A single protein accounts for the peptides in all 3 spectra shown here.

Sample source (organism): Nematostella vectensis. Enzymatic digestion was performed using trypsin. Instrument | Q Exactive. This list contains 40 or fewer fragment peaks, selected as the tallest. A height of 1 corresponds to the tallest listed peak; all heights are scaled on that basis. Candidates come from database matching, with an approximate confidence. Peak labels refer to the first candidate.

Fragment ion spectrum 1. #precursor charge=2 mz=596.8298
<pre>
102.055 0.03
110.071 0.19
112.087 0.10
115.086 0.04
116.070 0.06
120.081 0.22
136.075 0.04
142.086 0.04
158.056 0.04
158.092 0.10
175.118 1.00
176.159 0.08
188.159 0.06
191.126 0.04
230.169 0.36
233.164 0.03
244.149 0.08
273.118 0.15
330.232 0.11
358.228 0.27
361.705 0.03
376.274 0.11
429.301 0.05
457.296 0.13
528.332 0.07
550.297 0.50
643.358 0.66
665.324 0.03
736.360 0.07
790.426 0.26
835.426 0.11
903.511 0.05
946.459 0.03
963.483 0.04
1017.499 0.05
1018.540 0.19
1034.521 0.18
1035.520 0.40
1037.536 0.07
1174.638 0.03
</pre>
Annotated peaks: 112.087 [immonium R-NH3], 120.081 [immonium F], 158.092 [y1-NH3], 175.118 [y1], 230.169 [intact tag], 273.118 [y2-NH3], 330.232 [a1], 358.228 [b1], 429.301 [a2], 457.296 [b2], 528.332 [b3], 550.297 [y4], 643.358 [b4], 665.324 [y5], 736.360 [y6], 790.426 [b5], 835.426 [y7], 903.511 [b6], 1018.540 [b7]
Proposed peptides:
1. [+229.1629]-QVADFIDR, 99%

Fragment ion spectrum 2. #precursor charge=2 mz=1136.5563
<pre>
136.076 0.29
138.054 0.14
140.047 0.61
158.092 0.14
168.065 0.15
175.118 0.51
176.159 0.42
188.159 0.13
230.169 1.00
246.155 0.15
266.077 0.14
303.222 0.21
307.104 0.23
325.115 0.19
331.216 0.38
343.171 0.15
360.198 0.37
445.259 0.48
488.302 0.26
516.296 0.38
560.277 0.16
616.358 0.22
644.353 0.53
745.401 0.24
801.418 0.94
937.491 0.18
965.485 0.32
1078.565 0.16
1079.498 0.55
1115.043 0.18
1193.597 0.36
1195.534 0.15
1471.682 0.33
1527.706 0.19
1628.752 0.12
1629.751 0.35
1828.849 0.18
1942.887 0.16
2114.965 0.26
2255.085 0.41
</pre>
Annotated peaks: 136.076 [immonium Y], 158.092 [y1-NH3], 175.118 [y1], 230.169 [intact tag], 246.155 [y2], 303.222 [a1], 331.216 [b1], 343.171 [y3-NH3], 360.198 [y3], 445.259 [b2], 488.302 [a3], 516.296 [b3], 560.277 [y5], 616.358 [a4], 644.353 [b4], 745.401 [b5], 801.418 [y7], 937.491 [a7], 965.485 [b7], 1078.565 [b8], 1079.498 [y9], 1193.597 [b9], 1471.682 [b11], 1527.706 [y13], 1628.752 [y14]
Proposed peptides:
1. [+229.1629]-TNAQTGYIDYDQLAENAR, 99%

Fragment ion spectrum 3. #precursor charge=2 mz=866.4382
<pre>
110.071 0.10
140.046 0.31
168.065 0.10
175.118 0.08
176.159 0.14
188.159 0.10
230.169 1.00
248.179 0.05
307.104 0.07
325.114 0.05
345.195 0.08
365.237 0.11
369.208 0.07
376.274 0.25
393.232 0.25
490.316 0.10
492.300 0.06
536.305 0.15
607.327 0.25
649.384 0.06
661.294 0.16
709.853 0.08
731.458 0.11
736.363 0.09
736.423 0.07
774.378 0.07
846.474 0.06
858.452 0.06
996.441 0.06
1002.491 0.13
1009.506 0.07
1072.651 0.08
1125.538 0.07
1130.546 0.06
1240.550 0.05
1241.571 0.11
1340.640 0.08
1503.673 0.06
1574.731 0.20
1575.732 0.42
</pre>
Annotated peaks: 230.169 [intact tag], 365.237 [a1], 376.274 [y1], 393.232 [b1], 492.300 [b2], 536.305 [y2], 607.327 [b3], 649.384 [y3], 736.363 [b4], 736.423 [y4], 996.441 [b6], 1125.538 [y7]
Proposed peptides:
1. [+229.1629]-YVDEMESLC[+57.0215]K[+229.1629], 99%

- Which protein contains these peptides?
  Serine hydroxymethyltransferase (NEMVEDRAFT_v1g129467, A7SS63).

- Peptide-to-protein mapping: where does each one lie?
  YVDEMESLCK (78-87), TNAQTGYIDYDQLAENAR (164-181), QVADFIDR (409-416).

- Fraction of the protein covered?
  Coverage 8% (36/470 residues).